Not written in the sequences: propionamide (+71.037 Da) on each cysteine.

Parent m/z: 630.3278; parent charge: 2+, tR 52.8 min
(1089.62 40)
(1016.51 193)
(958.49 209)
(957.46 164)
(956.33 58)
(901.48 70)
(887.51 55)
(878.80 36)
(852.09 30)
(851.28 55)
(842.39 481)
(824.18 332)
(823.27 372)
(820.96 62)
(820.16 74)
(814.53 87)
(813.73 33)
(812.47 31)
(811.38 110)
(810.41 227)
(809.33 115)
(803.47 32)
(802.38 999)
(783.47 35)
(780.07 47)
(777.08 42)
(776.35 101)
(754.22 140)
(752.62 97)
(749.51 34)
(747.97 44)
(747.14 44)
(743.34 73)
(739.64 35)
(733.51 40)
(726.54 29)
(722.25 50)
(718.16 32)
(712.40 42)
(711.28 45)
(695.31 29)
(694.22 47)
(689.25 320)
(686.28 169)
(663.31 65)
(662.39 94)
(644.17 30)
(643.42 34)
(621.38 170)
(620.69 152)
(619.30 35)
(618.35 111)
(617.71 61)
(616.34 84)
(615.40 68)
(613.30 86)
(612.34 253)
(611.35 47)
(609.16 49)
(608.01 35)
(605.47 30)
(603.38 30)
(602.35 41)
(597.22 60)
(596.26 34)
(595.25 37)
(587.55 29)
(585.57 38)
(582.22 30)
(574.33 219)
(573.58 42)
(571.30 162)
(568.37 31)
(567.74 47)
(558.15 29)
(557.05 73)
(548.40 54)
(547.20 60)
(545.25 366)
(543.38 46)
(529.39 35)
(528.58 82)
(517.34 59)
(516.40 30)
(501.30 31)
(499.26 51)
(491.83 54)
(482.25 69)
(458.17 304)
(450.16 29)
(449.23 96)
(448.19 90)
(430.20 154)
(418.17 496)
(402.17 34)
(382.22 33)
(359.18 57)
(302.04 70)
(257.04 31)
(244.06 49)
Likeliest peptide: GIMGVIDGVCPK (prob. 0.99)
Calculated monoisotopic mass: 1258.6414 Da
Intensity explained: 47%
Backbone bonds with an ion: 9 of 11
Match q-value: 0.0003
Precursor neutral mass: 1258.641 Da
Peak identities:
244.06,y2
302.04,b3
359.18,b4
418.17,y3
430.20,a5
458.17,b5
499.26,y4-H2O
517.34,y4
545.25,y10++
571.30,b6
574.33,y5
621.38,p-H2O++
686.28,b7
689.25,y6
743.34,b8
802.38,y7
803.47,y7 M+1
842.39,b9
901.48,y8
958.49,y9
1016.51,b10

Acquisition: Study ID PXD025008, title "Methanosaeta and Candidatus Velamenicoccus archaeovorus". The sample: run type: fraction series; organism: Methanosaeta and Candidatus Velamenicoccus archaeovorus (enrichment culture); material: cells; medium: methanogenic medium with limonene as carbon source; extract: 10 000 S pellet (10kS cells); fraction: gel slice 10. Protease for the digest: trypsin. The fragmentation method was CID, and the measurements were made on LTQ Orbitrap Velos. The fragment scans are low resolution (about ±0.5 m/z).